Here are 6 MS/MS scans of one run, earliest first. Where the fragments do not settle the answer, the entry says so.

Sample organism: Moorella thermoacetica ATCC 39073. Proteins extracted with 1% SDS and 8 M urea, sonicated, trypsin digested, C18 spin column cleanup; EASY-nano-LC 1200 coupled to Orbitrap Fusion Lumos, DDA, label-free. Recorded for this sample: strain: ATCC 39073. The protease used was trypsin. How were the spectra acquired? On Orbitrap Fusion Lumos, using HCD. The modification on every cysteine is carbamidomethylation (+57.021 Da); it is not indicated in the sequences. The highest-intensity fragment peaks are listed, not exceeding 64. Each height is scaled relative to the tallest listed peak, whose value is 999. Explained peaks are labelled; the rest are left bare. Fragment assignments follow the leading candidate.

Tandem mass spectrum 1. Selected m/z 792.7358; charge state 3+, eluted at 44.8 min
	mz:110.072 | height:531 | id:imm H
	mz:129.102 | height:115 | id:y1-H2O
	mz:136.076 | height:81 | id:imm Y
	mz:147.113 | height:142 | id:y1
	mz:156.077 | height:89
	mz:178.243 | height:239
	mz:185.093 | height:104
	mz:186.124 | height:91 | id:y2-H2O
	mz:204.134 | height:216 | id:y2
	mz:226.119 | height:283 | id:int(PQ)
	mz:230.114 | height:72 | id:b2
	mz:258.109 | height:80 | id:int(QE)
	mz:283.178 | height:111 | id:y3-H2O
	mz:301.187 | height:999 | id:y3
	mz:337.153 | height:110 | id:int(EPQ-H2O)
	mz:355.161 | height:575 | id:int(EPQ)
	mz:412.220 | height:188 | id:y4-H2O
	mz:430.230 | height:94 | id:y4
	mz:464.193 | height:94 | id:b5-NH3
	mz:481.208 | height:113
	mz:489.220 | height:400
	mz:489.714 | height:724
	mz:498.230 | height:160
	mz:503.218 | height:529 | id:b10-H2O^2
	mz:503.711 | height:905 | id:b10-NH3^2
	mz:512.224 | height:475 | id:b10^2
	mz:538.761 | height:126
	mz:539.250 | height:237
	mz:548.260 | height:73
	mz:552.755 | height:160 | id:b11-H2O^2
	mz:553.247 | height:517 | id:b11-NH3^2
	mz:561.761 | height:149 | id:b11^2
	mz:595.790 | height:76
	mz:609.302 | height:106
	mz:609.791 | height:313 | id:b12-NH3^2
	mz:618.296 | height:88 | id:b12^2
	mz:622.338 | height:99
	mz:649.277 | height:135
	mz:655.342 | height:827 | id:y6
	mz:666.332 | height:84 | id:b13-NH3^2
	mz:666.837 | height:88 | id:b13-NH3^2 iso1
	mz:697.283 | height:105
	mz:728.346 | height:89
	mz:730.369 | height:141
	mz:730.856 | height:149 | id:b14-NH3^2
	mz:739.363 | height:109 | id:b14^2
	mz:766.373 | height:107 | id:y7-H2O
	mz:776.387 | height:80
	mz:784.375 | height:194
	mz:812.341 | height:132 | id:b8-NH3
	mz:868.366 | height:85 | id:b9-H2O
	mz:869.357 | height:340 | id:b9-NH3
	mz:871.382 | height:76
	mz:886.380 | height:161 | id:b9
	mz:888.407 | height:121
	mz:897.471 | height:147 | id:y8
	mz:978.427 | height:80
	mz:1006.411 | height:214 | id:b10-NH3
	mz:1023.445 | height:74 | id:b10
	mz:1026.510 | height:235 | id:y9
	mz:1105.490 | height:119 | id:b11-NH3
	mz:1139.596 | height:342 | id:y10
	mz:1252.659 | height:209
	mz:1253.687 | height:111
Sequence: QTGGHGQYGHVIIEIEPQEPGK with an M+2 precursor
Confidence: very strong
Matched intensity: 72%
Bonds covered: 12 of 21

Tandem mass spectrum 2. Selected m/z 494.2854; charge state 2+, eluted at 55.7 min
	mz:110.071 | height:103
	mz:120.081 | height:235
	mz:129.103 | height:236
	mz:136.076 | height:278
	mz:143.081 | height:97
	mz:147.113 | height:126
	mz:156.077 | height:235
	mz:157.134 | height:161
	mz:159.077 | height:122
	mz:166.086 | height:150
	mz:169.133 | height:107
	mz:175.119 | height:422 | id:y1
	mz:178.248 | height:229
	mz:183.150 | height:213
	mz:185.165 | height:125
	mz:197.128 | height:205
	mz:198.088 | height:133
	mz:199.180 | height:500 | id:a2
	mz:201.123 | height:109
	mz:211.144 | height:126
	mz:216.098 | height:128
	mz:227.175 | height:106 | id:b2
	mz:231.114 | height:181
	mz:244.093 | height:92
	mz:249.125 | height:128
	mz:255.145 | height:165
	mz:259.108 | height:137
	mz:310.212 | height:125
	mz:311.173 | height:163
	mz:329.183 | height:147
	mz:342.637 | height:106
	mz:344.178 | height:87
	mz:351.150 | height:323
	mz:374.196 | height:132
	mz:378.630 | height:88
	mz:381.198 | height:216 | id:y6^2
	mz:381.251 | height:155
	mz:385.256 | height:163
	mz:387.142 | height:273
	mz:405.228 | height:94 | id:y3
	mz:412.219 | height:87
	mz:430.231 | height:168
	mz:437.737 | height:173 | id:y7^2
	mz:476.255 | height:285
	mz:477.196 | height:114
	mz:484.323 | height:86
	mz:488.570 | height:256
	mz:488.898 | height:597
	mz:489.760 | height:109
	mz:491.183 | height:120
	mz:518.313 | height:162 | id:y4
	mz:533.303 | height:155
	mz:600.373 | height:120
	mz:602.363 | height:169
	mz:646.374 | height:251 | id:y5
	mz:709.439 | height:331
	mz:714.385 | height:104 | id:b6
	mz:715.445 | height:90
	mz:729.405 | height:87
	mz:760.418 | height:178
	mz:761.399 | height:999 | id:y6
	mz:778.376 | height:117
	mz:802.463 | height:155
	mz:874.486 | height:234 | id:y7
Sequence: LLN(+0.98)QLMVR
Confidence: very strong
Matched intensity: 27%
Bonds covered: 7 of 7

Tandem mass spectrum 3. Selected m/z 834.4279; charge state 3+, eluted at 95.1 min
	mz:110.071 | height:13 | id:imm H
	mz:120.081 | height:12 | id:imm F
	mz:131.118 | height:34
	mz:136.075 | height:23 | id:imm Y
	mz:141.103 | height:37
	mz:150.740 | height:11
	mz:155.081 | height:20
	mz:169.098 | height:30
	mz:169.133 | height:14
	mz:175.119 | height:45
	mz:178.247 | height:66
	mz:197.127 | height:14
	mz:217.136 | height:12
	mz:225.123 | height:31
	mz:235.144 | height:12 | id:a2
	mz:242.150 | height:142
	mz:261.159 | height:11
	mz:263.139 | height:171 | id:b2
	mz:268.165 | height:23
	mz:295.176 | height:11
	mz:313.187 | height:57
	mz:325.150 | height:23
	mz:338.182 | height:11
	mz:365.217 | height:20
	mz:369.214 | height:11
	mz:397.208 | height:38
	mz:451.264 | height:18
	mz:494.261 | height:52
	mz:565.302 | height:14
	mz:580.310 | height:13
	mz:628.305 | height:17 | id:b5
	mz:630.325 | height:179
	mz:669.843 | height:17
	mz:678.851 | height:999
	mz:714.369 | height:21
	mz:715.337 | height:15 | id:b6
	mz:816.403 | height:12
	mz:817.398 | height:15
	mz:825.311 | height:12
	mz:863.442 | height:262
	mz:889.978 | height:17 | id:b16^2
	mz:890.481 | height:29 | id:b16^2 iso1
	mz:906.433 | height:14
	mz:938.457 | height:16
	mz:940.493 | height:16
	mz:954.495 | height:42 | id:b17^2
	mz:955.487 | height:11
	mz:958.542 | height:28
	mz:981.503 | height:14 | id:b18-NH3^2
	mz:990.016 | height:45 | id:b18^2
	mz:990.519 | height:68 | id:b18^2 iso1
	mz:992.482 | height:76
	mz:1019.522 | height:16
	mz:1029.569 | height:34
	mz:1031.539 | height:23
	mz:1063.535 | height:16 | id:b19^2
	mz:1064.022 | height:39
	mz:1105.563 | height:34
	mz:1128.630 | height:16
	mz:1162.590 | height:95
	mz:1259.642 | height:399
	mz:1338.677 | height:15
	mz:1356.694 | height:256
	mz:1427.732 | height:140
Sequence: VYLDHSATTPVRPEVLEAM(+15.99)LPF
Confidence: moderate

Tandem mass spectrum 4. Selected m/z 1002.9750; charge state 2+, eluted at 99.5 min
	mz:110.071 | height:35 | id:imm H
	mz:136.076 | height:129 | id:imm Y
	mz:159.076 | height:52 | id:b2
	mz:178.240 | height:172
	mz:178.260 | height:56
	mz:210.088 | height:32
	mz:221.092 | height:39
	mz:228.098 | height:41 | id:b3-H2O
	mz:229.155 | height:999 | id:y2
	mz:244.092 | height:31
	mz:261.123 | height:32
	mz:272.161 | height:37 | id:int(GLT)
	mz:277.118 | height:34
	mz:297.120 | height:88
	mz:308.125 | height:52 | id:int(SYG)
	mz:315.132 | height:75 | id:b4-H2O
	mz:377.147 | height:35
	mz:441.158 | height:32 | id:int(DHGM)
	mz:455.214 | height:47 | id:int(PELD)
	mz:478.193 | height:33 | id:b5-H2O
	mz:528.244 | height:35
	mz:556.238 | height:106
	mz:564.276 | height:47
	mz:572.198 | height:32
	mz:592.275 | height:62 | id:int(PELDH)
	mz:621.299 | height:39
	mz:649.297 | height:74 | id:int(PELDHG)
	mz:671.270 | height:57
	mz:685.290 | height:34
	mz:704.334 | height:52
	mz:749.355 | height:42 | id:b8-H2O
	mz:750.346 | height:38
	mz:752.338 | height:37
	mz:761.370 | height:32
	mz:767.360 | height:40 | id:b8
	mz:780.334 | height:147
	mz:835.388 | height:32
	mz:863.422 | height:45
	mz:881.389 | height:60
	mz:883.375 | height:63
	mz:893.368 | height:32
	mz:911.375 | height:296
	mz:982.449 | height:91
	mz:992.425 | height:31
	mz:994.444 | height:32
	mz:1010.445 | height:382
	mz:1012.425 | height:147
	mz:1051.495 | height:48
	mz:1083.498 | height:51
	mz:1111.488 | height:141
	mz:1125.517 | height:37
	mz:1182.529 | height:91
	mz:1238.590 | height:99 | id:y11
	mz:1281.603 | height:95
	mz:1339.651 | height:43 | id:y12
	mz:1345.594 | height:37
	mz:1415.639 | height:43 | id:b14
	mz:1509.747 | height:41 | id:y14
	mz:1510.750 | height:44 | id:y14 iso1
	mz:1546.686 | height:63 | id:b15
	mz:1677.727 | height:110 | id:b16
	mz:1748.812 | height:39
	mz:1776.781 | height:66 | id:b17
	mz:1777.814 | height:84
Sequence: ASSSYGLTPELDHGMMVPL
Confidence: strong
Matched intensity: 43%
Bonds covered: 8 of 18

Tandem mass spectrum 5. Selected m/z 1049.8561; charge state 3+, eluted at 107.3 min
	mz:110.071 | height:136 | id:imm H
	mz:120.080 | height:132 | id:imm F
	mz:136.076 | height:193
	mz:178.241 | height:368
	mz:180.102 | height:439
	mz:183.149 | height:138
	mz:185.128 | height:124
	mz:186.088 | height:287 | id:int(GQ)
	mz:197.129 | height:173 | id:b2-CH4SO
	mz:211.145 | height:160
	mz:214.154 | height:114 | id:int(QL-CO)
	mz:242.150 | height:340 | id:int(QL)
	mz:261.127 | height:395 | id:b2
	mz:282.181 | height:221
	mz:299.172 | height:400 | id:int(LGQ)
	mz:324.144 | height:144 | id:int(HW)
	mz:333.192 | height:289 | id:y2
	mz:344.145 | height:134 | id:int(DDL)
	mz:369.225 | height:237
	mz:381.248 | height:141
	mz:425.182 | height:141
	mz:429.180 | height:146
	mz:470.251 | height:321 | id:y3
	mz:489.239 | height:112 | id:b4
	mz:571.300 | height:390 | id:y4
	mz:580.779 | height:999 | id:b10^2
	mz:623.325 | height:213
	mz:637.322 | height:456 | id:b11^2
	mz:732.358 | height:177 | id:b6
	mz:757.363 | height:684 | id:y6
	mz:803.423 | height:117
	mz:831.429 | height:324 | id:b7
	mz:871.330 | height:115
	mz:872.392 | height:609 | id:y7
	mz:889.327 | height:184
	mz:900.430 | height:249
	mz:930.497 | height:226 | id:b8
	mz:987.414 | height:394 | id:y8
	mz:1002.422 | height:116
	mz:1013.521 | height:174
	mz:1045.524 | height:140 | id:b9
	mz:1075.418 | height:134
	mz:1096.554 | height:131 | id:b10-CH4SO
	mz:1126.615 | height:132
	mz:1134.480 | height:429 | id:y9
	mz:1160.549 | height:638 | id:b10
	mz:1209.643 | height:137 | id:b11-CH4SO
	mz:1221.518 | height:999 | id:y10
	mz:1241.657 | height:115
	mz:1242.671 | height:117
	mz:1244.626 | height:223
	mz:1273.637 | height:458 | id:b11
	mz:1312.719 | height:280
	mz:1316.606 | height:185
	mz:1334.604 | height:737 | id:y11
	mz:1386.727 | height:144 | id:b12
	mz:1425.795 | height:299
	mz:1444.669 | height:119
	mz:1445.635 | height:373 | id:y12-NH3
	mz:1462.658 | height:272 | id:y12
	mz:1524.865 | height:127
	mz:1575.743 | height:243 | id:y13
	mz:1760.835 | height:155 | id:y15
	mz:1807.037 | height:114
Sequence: LM(+15.99)IDKDVVDDLLGQLQLSFDDGETHWK with an M+1 precursor
Confidence: very strong
Matched intensity: 69%
Bonds covered: 20 of 26

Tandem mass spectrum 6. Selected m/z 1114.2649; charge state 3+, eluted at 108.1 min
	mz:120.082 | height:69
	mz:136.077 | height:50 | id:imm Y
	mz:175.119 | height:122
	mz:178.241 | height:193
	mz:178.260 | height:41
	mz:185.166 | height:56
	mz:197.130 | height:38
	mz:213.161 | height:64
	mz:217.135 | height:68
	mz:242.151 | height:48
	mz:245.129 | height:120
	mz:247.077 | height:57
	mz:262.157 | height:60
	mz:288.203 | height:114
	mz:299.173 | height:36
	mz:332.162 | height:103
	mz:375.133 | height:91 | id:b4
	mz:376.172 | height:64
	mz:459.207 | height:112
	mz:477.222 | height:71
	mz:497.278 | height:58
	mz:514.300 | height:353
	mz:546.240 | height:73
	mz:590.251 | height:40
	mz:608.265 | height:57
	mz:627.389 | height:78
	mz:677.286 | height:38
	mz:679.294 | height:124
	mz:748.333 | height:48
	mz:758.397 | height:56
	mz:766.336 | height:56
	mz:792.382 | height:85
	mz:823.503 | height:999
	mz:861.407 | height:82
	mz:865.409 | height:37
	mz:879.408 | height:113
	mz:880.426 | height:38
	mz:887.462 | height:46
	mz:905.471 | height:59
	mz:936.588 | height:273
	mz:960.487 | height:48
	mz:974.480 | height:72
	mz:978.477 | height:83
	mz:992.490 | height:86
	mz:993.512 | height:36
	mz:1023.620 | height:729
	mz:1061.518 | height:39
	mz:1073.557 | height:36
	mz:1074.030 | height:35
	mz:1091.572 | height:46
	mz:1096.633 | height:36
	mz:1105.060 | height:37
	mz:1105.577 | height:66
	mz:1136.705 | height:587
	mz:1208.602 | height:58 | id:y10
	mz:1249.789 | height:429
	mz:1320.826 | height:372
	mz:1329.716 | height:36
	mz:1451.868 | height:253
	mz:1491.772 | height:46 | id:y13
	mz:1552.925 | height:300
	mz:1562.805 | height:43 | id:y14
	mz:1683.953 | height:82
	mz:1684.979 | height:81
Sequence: GAMDIQGLGPAIVAQLLEAGLIHDAADLYYLK with an M+1 precursor
Confidence: weak